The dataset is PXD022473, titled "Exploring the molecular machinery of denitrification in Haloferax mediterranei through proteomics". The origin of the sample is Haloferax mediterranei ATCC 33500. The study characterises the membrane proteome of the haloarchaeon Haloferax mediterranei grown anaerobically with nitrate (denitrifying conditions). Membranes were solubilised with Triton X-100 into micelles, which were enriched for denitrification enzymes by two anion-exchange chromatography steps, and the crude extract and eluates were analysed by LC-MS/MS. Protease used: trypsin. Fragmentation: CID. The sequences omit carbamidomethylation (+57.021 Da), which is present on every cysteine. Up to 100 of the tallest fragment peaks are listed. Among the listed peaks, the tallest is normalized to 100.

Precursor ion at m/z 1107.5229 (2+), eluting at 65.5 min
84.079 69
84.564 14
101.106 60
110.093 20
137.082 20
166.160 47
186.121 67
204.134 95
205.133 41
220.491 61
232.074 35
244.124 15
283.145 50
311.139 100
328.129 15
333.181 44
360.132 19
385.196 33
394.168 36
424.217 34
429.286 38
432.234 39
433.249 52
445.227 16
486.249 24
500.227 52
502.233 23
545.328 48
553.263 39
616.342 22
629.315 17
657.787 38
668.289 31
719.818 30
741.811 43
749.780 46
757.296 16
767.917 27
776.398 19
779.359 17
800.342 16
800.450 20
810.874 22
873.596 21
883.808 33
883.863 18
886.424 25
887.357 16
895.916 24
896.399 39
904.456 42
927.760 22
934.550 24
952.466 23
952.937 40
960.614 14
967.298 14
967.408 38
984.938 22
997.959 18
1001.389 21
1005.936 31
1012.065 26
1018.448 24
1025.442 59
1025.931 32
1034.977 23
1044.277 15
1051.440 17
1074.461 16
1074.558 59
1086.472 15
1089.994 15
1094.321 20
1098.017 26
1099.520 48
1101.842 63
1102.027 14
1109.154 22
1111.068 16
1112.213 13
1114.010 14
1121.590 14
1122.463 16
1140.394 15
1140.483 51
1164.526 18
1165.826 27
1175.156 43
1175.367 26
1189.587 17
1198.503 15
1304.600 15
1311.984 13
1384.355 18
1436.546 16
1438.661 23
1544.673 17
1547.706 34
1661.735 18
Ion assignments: K immonium at 101.106; y2 at 204.134; a2 at 283.145; b2 at 311.139; y3 at 333.181; int GACA at 360.132; b3 at 424.217; y5 at 545.328; b4 at 553.263; b5 at 668.289; b13(2+) at 719.818; y7 at 776.398; b6-NH3 at 779.359; y17(2+) at 895.916; y9 at 904.456; y18(2+) at 952.466; b8 at 1025.442; y11 at 1074.558; b9-H2O at 1122.463; b9 at 1140.483; y12 at 1189.587; y13 at 1304.600; b13 at 1438.661
Proposed peptide: FYIEDKNDDGLGACAIVEGK, confident, 99%
Modified residues: only the fixed ones | Chemical formula: C96H148N24O34S | Monoisotopic mass: 2213.0310 Da | Matched intensity: 31% | Cleavages seen: 12 of 19 | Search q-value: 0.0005 | Protein match: High potential iron-sulfur proteins family profile domain-containing protein (HFX_6278, I3RAZ0) | Position in protein: 93-112 | Precursor neutral mass: 2213.031 Da